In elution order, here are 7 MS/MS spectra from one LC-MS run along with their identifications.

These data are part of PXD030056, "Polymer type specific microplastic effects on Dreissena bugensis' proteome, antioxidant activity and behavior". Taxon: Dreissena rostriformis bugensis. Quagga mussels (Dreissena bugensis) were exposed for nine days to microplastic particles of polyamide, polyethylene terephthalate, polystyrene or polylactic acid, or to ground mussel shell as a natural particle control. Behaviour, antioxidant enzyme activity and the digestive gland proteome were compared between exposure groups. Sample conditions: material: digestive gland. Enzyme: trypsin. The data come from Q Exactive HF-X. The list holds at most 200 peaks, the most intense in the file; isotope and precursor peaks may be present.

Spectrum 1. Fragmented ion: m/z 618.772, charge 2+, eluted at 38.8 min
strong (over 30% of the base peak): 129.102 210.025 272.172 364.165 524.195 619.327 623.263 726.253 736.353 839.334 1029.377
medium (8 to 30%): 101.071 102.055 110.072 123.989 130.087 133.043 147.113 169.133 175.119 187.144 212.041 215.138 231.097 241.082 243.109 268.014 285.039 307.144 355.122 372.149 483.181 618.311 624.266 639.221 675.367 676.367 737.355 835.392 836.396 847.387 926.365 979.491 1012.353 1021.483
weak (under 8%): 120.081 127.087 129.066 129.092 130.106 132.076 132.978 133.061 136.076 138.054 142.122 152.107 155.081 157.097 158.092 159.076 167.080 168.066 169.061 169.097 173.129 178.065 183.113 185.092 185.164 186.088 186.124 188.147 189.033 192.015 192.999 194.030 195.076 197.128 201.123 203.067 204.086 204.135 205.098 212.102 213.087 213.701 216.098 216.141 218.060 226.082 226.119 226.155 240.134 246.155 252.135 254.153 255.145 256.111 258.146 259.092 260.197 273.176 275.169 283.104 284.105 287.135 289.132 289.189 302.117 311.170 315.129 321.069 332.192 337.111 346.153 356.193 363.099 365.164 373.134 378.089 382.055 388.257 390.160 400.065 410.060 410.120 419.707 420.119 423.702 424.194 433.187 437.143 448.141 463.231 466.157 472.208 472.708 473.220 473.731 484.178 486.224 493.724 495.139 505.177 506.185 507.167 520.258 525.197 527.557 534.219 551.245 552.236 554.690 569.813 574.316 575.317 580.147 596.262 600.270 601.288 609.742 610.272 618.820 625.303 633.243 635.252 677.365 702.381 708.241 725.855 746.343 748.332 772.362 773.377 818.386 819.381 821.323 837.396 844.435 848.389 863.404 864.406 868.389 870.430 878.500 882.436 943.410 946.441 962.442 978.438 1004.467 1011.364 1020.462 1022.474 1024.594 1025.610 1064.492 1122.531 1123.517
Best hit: EENQIVC(cam)C(cam)GK (0.99)
Elemental formula: C48H81N15O19S2; Bond coverage: 8 of 9
Peaks accounted for:
101.07  imm. Q
102.06  a1
129.10  y1-H2O
130.09  y1-NH3
130.11  y1-H2O+i
133.04  imm. C(cam)
147.11  y1
186.12  y2-H2O
204.14  y2
231.10  a2
241.08  b2-H2O
259.09  b2
346.15  y3-H2O
355.12  b3-H2O
356.19  internal NQI
364.17  y3
365.16  y3+i
372.15  internal ENQ
373.13  b3
378.09  internal C(cam)C(cam)G
424.19  y7-NH3²⁺
483.18  b4-H2O
506.19  y4-H2O
507.17  y4-NH3
524.20  y4
525.20  y4+i
596.26  b5-H2O
623.26  y5
624.27  y5+i
736.35  y6
737.36  y6+i
847.39  y7-NH3
848.39  y7-NH3+i
864.41  y7

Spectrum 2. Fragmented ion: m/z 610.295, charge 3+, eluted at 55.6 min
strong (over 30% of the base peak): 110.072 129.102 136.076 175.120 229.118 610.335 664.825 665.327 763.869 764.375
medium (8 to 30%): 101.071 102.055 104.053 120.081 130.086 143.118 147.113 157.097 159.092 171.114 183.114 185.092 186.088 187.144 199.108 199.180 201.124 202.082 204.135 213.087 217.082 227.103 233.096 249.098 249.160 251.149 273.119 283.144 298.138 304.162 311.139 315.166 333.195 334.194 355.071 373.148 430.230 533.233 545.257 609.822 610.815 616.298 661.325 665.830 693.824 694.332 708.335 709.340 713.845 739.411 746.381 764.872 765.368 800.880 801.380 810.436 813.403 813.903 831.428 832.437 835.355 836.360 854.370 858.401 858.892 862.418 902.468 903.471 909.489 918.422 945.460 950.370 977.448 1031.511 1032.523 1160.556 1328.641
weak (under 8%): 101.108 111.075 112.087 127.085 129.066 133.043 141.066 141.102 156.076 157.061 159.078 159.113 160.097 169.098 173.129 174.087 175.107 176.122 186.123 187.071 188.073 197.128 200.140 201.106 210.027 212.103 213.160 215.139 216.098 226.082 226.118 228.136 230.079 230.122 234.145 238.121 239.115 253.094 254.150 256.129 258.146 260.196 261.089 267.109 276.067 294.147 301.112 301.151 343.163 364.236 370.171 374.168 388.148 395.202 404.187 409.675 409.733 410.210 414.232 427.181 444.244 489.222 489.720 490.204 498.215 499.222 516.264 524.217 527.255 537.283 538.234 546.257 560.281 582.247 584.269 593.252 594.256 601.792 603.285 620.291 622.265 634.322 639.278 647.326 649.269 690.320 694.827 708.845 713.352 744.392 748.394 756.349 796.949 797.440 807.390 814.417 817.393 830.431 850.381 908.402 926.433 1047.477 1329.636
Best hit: IDANSPAEEAGLKENDR (0.99)
Elemental formula: C74H121N23O31; Bond coverage: 13 of 16
Peaks accounted for:
101.11  imm. K
102.06  imm. E
112.09  imm. R-NH3
175.12  y1
176.12  y1+i
201.12  a2
229.12  b2
230.12  b2+i
256.13  internal SPA
273.12  y2-NH3
298.14  internal PAE
301.11  internal DAN
370.17  internal ANSP
388.15  internal DANS
404.19  y3
427.18  internal PAEE
498.22  internal PAEEA
516.26  y9²⁺
533.23  y4
616.30  y11²⁺
661.33  y5
664.83  y12²⁺
665.33  y12²⁺+i
665.83  y12²⁺+2i
708.34  y13²⁺
713.35  b14²⁺
756.35  y14-H2O²⁺
800.88  y15²⁺
801.38  y15²⁺+i
831.43  y7
832.44  y7+i
858.40  y16²⁺
902.47  y8
903.47  y8+i
1031.51  y9
1032.52  y9+i
1160.56  y10
1328.64  y12
1329.64  y12+i

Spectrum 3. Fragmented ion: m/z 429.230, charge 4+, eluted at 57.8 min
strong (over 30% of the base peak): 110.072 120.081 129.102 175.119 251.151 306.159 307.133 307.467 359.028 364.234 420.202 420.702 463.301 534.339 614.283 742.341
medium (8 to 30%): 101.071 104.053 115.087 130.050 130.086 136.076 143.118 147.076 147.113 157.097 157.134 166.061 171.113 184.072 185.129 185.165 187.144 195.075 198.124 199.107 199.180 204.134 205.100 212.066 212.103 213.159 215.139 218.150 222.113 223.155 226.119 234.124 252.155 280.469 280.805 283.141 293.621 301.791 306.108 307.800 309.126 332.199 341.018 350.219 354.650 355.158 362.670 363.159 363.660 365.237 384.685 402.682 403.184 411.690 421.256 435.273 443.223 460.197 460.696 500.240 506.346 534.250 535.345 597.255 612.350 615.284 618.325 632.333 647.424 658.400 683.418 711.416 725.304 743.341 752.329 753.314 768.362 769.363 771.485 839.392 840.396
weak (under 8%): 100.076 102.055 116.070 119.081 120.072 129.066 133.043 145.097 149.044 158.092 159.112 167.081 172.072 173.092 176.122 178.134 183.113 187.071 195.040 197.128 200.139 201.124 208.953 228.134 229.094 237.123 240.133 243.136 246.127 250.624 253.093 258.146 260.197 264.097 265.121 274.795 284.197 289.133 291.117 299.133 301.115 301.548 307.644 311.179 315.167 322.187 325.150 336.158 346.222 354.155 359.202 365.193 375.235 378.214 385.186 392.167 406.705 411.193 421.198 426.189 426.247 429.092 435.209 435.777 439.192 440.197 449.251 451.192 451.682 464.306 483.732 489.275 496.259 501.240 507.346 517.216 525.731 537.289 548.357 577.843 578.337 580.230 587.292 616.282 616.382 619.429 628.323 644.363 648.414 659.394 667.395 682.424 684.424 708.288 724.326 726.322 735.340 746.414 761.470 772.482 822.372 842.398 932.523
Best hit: LHLVALNNPQNGHMR (0.99)
Elemental formula: C73H120N26O20S; Bond coverage: 13 of 14
Peaks accounted for:
101.07  imm. Q
104.05  imm. M
110.07  imm. H
143.12  internal VA-CO
157.13  internal AL-CO
158.09  y1-NH3
171.11  internal VA
172.07  internal NG
175.12  y1
176.12  y1+i
185.13  internal AL
185.17  internal LV-CO
198.12  internal PQ-CO
200.14  internal LN-CO
212.10  internal NP
213.16  internal LV
222.11  y3²⁺
223.16  a2
226.12  internal PQ
228.13  internal LN
229.09  internal NN
250.62  y4²⁺
251.15  b2
252.16  b2+i
280.47  y7³⁺
280.81  y7³⁺+i
284.20  internal LVA
289.13  y2-NH3
299.13  y5-NH3²⁺
306.16  y2
307.64  y5²⁺
346.22  b3-H2O
350.22  internal HLV
363.16  y6-NH3²⁺
363.66  y6-NH3²⁺+i
364.23  b3
365.24  b3+i
411.69  y7-NH3²⁺
420.20  y7²⁺
420.70  y7²⁺+i
421.26  internal HLVA
426.19  y3-NH3
443.22  y3
463.30  b4
464.31  b4+i
500.24  y4
501.24  y4+i
506.35  a5
507.35  a5+i
525.73  y9-NH3²⁺
534.34  b5
535.35  b5+i
597.26  y5-NH3
614.28  y5
615.28  y5+i
616.28  y5+2i
619.43  a6
647.42  b6
742.34  y6
743.34  y6+i
761.47  b7
822.37  y7-NH3
839.39  y7
840.40  y7+i

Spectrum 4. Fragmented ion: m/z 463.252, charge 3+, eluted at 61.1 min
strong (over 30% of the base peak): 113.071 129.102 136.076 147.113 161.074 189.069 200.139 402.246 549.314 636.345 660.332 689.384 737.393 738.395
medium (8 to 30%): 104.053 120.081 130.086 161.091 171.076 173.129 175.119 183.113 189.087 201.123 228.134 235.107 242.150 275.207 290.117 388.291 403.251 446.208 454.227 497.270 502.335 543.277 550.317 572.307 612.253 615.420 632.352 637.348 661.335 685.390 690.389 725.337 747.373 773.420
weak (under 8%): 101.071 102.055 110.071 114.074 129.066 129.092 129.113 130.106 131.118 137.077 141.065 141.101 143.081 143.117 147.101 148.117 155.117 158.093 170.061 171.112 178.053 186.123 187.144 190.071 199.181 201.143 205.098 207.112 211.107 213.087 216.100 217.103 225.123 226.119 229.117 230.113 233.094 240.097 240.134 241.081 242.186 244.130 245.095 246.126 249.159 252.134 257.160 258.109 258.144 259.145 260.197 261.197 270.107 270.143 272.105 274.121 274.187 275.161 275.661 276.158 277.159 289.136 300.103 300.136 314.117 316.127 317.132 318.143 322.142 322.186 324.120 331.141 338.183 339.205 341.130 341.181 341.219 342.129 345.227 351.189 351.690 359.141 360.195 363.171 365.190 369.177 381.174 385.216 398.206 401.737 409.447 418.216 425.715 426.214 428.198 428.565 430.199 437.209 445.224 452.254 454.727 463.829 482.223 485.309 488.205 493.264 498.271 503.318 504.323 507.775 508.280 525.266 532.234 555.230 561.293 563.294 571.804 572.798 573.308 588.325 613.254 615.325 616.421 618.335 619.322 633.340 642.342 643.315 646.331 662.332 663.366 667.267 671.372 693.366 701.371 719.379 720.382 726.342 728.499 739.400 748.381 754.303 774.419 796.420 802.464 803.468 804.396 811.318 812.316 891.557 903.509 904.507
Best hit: NLQETLGEDKIK (0.90)
Elemental formula: C59H102N16O22; Bond coverage: 8 of 11
Peaks accounted for:
101.07  imm. Q
102.06  imm. E
129.10  y1-H2O
130.09  y1-NH3
130.11  y1-H2O+i
147.11  y1
148.12  y1+i
200.14  a2
201.14  a2+i
211.11  b2-NH3
228.13  b2
242.19  y2-H2O
260.20  y2
261.20  y2+i
338.18  b3-H2O
388.29  y3
401.74  y7²⁺
452.25  y8²⁺
485.31  y4-H2O
503.32  y4
504.32  y4+i
507.78  y9-H2O²⁺
508.28  y9-H2O²⁺+i
571.80  y10-H2O²⁺
671.37  y6-H2O
689.38  y6
690.39  y6+i
802.46  y7
803.47  y7+i
903.51  y8
904.51  y8+i
Looks chimeric with: GMTSFGAVR (2+, m/z 463.23): y1 175.12, b2 189.07, y2 274.19, b3 290.12, y4 402.25, y5 549.31, y6 636.35, y7 737.39

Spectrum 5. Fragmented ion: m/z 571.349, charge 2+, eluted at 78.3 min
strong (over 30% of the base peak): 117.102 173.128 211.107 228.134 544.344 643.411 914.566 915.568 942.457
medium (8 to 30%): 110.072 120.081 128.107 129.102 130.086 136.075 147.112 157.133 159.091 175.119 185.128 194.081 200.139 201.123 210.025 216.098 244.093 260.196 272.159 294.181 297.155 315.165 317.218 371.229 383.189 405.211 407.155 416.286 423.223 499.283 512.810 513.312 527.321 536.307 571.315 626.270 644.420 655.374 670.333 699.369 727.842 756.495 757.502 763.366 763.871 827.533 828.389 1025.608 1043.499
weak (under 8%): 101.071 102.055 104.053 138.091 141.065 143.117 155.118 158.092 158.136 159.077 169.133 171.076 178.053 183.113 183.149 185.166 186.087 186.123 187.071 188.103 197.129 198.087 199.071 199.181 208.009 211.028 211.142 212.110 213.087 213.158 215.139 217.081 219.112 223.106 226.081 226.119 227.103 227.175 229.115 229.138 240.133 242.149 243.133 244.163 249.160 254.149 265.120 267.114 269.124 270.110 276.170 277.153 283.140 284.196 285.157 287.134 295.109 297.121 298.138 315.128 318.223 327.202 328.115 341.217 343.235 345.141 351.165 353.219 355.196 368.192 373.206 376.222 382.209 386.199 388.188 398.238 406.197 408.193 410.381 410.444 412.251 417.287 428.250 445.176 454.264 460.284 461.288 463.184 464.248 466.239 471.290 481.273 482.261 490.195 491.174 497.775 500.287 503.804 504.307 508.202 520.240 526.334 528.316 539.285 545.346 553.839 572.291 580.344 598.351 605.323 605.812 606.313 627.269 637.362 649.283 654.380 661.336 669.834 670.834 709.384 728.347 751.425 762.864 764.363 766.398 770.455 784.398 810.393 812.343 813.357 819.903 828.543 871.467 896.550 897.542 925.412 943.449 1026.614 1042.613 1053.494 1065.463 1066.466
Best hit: VQSALVQVGLK (0.99)
Elemental formula: C51H92N14O15; Bond coverage: 9 of 10
Peaks accounted for:
101.07  imm. Q
129.10  y1-H2O
130.09  y1-NH3
141.07  internal SA-H2O
147.11  y1
157.13  internal AL-CO
158.14  internal AL-CO+i
159.08  internal SA
185.13  internal AL
185.17  internal LV-CO
188.10  internal QS-CO
198.09  internal QS-H2O
200.14  a2
211.11  b2-NH3
212.11  b2-NH3+i
213.16  internal LV
216.10  internal QS
228.13  b2
229.14  b2+i
254.15  internal SAL-H2O
260.20  y2
269.12  internal QSA-H2O
272.16  internal SAL
284.20  internal ALV
285.16  internal QVG
287.13  internal QSA
297.16  b3-H2O
298.14  b3-NH3
315.17  b3
317.22  y3
318.22  y3+i
327.20  internal VQV
341.22  internal LVQ
368.19  b4-H2O
371.23  internal SALV
386.20  b4
398.24  internal QVGL
412.25  internal ALVQ
416.29  y4
417.29  y4+i
471.29  a5
481.27  b5-H2O
482.26  b5-NH3
499.28  b5
500.29  b5+i
512.81  y10-H2O²⁺
513.31  y10-H2O²⁺+i
527.32  y5-NH3
544.34  y5
545.35  y5+i
580.34  b6-H2O
598.35  b6
643.41  y6
644.42  y6+i
709.38  b7-NH3
756.50  y7
757.50  y7+i
827.53  y8
828.54  y8+i
896.55  y9-H2O
897.54  y9-NH3
914.57  y9
915.57  y9+i

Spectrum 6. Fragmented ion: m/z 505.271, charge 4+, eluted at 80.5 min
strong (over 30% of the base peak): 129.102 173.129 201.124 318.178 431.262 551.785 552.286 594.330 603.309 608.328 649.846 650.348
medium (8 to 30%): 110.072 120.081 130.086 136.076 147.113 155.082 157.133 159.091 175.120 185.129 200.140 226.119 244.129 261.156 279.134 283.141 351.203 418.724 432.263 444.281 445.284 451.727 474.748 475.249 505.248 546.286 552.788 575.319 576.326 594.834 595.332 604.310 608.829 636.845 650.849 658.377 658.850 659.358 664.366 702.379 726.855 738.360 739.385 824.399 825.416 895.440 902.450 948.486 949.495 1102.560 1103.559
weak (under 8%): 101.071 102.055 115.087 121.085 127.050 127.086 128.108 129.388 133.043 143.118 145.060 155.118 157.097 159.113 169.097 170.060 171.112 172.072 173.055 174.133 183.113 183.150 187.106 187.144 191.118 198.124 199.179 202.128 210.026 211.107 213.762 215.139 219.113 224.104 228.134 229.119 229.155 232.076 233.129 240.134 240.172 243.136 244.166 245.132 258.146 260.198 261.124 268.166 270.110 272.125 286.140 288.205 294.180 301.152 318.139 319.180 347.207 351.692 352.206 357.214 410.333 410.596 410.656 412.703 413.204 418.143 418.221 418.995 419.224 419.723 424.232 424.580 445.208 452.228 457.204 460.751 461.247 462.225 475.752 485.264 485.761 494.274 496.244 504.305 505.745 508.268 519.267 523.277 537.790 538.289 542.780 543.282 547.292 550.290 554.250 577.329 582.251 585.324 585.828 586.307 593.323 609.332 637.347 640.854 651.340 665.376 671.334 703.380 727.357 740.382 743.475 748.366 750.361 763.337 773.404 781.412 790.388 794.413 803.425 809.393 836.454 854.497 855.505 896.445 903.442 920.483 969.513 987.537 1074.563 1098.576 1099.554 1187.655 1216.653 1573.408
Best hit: SLEDHRPLPGITVGDIGNK (0.99)
Elemental formula: C87H144N26O29; Bond coverage: 14 of 18
Peaks accounted for:
102.06  imm. E
110.07  imm. H
127.09  internal PG-CO
129.10  y1-H2O
130.09  y1-NH3
143.12  internal GI-CO
145.06  internal GD-CO
147.11  y1
155.08  internal PG
157.10  internal VG
171.11  internal GI
172.07  internal GN
173.06  internal GD
173.13  a2
174.13  a2+i
183.11  b2-H2O
187.14  internal IT-CO
201.12  b2
202.13  b2+i
215.14  internal IT
229.12  internal DI
240.13  internal TVG-H2O
244.13  y2-NH3
245.13  y2-NH3+i
258.15  internal TVG
261.16  y2
268.17  internal LPG
272.13  internal VGD
286.14  internal GDI
301.15  y3-NH3
318.18  y3
319.18  y3+i
351.69  y7²⁺
431.26  y4
432.26  y4+i
474.75  b8²⁺
475.25  b8²⁺+i
475.75  b8²⁺+2i
504.31  internal HRPL
523.28  b9²⁺
542.78  b10-H2O²⁺
543.28  b10-H2O²⁺+i
546.29  y5
547.29  y5+i
551.79  b10²⁺
552.29  b10²⁺+i
552.79  b10²⁺+2i
582.25  b5
603.31  y6
604.31  y6+i
608.33  b11²⁺
608.83  b11²⁺+i
609.33  b11²⁺+2i
640.85  y13²⁺
649.85  b12-H2O²⁺
650.35  b12-H2O²⁺+i
650.85  b12-H2O²⁺+2i
658.85  b12²⁺
702.38  y7
703.38  y7+i
738.36  b6
794.41  b15²⁺
803.43  y8
836.45  y16-NH3²⁺
948.49  b8
949.50  b8+i
1074.56  a10
1102.56  b10
1103.56  b10+i

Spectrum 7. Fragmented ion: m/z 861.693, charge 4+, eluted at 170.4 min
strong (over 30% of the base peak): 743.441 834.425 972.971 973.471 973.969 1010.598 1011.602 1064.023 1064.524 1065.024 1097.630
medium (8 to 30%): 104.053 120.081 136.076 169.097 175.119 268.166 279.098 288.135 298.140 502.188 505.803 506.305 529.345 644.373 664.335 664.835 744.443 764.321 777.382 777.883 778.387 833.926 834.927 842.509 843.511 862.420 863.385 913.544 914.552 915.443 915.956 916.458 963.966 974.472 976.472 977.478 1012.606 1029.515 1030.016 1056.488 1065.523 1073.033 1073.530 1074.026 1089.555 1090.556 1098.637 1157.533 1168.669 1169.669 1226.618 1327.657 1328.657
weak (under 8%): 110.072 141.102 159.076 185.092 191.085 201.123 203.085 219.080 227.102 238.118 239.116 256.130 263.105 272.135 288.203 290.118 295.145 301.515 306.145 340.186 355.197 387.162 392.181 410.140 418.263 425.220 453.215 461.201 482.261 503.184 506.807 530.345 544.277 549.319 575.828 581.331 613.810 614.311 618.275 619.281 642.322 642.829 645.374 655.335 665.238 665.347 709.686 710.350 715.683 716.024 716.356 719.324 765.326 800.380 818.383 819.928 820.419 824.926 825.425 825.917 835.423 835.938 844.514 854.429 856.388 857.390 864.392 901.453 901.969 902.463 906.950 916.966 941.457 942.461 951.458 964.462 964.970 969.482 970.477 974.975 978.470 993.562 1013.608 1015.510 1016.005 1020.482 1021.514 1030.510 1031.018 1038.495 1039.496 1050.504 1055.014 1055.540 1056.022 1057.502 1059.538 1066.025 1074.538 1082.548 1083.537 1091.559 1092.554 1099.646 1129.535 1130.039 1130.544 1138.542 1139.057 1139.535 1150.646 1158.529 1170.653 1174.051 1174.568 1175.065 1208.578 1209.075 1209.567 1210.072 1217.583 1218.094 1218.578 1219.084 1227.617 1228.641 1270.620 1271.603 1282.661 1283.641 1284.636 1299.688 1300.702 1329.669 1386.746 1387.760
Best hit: RDDDYVVLIHTPELYDLSMASPAVVDQLLR (0.99)
Elemental formula: C153H243N39O49S; Bond coverage: 24 of 29
Peaks accounted for:
104.05  imm. M
110.07  imm. H
136.08  imm. Y
141.10  internal PA-CO
159.08  internal AS
169.10  internal PA
175.12  y1
185.09  internal SP
191.09  internal SM-CO
201.12  internal LS
203.09  internal MA
219.08  internal SM
227.10  internal PE
238.12  internal ASP-H2O
239.12  internal HT
256.13  internal ASP
268.17  internal PAV
272.14  b2
279.10  internal DY
288.20  y2
290.12  internal SMA
340.19  internal PEL
355.20  internal SPAV
387.16  b3
392.18  internal LYD
482.26  internal PAVVD
502.19  b4
505.80  y9²⁺
506.31  y9²⁺+i
506.81  y9²⁺+2i
529.35  y4
530.35  y4+i
549.32  y10²⁺
575.83  y11-H2O²⁺
613.81  b10²⁺
614.31  b10²⁺+i
618.28  internal PELYD
619.28  internal PELYD+i
644.37  y5
645.37  y5+i
655.34  b11-H2O²⁺
664.34  b11²⁺
664.84  b11²⁺+i
715.68  b18³⁺
716.02  b18³⁺+i
716.36  b18³⁺+2i
743.44  y6
744.44  y6+i
764.32  b6
765.33  b6+i
777.38  b13²⁺
777.88  b13²⁺+i
778.39  b13²⁺+2i
824.93  b14-H2O²⁺
825.43  b14-H2O²⁺+i
833.93  b14²⁺
834.43  b14²⁺+i
834.93  b14²⁺+2i
835.42  b14²⁺+3i
842.51  y7
843.51  y7+i
844.51  y7+2i
863.39  b7
864.39  b7+i
906.95  b15-NH3²⁺
913.54  y8
914.55  y8+i
963.97  b16-H2O²⁺
964.46  b16-H2O²⁺+i
964.97  b16-H2O²⁺+2i
972.97  b16²⁺
973.47  b16²⁺+i
973.97  b16²⁺+2i
974.47  b16²⁺+3i
976.47  b8
977.48  b8+i
993.56  y9-NH3
1010.60  y9
1011.60  y9+i
1012.61  y9+2i
1013.61  y9+3i
1029.52  b17²⁺
1030.02  b17²⁺+i
1030.51  b17²⁺+2i
1031.02  b17²⁺+3i
1064.02  b18-H2O²⁺
1064.52  b18-H2O²⁺+i
1065.02  b18-H2O²⁺+2i
1065.52  b18-H2O²⁺+3i
1073.03  b18²⁺
1073.53  b18²⁺+i
1074.03  b18²⁺+2i
1089.56  b9
1090.56  b9+i
1091.56  b9+2i
1092.55  b9+3i
1097.63  y10
1098.64  y10+i
1099.65  y10+2i
1129.54  b19-H2O²⁺
1130.04  b19-H2O²⁺+i
1130.54  b19-H2O²⁺+2i
1138.54  b19²⁺
1150.65  y11-H2O
1168.67  y11
1169.67  y11+i
1208.58  b21-H2O²⁺
1209.08  b21-H2O²⁺+i
1209.57  b21-H2O²⁺+2i
1210.07  b21-H2O²⁺+3i
1217.58  b21²⁺
1218.09  b21²⁺+i
1226.62  b10
1227.62  b10+i
1327.66  b11
1328.66  b11+i
1329.67  b11+2i
1386.75  y13
1387.76  y13+i